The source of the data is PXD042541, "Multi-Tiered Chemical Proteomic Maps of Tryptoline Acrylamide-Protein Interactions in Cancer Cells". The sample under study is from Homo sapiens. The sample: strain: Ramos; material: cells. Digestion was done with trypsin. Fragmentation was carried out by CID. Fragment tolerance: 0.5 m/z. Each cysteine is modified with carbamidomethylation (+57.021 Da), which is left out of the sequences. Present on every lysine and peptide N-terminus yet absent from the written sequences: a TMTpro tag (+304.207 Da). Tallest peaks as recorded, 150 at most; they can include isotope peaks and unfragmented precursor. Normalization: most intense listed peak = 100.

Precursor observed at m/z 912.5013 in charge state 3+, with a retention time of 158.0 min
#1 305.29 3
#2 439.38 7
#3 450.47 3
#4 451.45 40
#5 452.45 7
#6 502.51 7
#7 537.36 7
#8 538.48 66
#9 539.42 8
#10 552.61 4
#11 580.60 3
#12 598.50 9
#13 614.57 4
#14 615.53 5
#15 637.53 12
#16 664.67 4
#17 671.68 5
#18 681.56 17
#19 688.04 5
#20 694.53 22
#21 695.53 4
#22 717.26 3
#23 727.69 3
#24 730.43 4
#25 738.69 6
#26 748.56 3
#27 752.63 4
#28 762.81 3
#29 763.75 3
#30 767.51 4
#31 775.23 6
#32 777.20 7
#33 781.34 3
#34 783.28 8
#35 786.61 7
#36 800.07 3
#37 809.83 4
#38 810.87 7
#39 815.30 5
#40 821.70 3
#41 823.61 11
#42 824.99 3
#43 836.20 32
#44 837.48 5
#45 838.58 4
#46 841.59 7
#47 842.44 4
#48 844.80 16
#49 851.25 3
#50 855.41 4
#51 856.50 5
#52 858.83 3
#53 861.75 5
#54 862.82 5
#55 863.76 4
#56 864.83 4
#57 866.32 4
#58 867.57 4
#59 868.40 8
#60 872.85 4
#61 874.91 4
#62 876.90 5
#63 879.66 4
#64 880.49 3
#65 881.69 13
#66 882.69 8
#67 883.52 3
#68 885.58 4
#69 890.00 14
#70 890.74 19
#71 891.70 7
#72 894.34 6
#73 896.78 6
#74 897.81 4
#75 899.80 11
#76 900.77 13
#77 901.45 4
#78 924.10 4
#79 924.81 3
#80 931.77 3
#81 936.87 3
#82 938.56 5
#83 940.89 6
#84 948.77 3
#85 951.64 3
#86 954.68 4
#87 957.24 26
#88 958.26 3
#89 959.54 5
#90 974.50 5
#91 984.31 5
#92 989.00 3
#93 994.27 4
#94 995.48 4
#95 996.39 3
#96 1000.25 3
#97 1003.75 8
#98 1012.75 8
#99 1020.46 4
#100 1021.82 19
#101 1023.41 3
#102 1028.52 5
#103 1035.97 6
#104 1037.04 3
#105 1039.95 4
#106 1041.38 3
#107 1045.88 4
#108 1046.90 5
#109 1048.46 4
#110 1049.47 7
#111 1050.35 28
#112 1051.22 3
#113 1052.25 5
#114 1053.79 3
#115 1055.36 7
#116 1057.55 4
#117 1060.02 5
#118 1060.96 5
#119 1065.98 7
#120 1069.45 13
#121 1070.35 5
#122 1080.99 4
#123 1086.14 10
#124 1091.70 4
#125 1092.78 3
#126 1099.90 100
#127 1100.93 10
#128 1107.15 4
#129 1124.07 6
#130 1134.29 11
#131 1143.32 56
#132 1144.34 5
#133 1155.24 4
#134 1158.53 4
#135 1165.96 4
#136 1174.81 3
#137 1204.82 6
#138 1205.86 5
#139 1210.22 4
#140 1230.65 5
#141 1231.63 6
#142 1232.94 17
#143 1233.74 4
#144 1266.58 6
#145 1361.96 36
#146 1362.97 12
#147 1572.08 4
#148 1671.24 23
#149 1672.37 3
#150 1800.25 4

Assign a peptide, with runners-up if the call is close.
FFQEFTQEPLVEIEGVSK
ID confidence: secure

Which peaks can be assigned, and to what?
- y1, 451.45
- y2, 538.48
- y2 isotope, 539.42
- y3, 637.53
- b8^2+, 681.56
- y10^2+, 688.04
- y4, 694.53
- y4 isotope, 695.53
- y11^2+, 752.63
- y5, 823.61
- b11^2+, 836.20
- b4, 856.50
- b12^2+, 900.77
- b13^2+, 957.24
- b14^2+, 1021.82
- b15^2+, 1050.35
- y16^2+, 1069.45
- b16^2+, 1099.90
- b7, 1232.94
- b7 isotope, 1233.74
- b8, 1361.96
- b8 isotope, 1362.97

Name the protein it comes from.
Zinc finger protein 131 (ZNF131, P52739), residues 62 to 79.

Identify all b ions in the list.
b4, b7, b8, b11, b12, b13, b14, b15 and b16.